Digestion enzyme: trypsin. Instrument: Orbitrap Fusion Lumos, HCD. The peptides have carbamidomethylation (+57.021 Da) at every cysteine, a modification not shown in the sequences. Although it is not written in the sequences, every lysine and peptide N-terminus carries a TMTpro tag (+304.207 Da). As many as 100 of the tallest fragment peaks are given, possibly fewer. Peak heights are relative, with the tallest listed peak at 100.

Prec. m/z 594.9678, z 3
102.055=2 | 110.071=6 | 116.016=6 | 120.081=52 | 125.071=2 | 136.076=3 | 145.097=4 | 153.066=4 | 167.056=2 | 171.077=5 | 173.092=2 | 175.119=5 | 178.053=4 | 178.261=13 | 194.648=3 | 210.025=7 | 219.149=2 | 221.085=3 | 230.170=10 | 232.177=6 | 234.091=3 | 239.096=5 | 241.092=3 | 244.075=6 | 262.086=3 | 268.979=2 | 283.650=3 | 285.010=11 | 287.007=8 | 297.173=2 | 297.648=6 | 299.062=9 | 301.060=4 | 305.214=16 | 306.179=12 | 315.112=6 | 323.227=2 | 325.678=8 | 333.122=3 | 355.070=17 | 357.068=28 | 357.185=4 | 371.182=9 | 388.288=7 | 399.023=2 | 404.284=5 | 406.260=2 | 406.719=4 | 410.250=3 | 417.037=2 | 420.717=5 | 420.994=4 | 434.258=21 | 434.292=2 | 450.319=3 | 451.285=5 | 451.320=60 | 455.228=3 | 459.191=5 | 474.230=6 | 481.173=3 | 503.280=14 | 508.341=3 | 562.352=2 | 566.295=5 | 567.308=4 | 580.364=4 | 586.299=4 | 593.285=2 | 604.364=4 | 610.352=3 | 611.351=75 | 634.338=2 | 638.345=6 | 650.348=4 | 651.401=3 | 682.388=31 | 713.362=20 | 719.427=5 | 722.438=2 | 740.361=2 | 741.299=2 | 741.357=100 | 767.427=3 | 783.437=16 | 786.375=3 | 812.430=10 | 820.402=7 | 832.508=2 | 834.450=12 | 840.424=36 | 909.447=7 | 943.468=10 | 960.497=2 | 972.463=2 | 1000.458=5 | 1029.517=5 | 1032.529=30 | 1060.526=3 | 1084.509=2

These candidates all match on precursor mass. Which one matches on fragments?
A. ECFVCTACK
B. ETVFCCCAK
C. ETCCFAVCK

Candidate A: ECFVCTACK. Number of matched b and y ions: 10 for A, 3 for B and 4 for C.

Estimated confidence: confident, 99%
Marked peaks:
102.06,imm E
120.08,imm F
145.10,internal-TA-CO
173.09,internal-TA
234.09,internal-CT-CO
244.08,internal-CT-H2O
262.09,internal-CT
305.21,whole tag
306.18,y2++
315.11,internal-CTA-H2O
333.12,internal-CTA
406.26,a1
434.26,b1
434.29,y1-NH3
451.32,y1
566.30,a2
586.30,y7-H2O++
611.35,y2
682.39,y3
713.36,a3
741.36,b3
783.44,y4
812.43,a4
840.42,b4
943.47,y5
972.46,a5
1000.46,b5